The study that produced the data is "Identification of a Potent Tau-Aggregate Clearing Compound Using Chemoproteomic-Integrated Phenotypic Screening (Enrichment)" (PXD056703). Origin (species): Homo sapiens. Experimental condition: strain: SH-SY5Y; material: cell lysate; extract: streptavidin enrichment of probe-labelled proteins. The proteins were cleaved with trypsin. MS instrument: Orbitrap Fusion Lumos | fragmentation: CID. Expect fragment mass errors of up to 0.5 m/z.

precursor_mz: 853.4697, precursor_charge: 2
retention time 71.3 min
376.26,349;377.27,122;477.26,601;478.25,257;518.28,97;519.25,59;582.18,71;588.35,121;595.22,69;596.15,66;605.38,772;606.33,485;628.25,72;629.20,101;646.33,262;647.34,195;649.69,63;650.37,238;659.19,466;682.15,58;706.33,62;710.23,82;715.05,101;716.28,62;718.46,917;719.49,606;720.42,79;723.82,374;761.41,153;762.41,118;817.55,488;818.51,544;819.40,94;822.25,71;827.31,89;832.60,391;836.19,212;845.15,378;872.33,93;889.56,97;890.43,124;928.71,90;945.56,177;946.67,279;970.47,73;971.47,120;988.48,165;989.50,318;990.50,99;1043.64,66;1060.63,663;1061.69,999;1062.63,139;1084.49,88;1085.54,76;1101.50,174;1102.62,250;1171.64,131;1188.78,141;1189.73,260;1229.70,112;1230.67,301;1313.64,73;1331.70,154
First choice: FLEQQNQVLETK[TMT6plex] (confidence 99%)
PTMs: a TMT 6/10/11-plex tag on K12 | Precursor mass error: -0.1 ppm | Explained intensity: 39% | Precursor neutral mass: 1704.925 Da
Identified fragments: [(376.26, "y(1)"), (377.27, "y(1) isotope"), (477.26, "y(2)"), (478.25, "y(2) isotope"), (518.28, "b(4)"), (588.35, "y(3)-18"), (628.25, "b(5)-18"), (629.20, "b(5)-17"), (646.33, "b(5)"), (659.19, "y(9)^2"), (719.49, "y(4)"), (720.42, "y(4) isotope"), (723.82, "y(10)^2"), (818.51, "y(5)"), (819.40, "y(5) isotope"), (946.67, "y(6)"), (970.47, "b(8)-17"), (1043.64, "y(7)-17"), (1060.63, "y(7)"), (1171.64, "y(8)-17"), (1188.78, "y(8)"), (1229.70, "b(10)"), (1313.64, "b(11)-17")]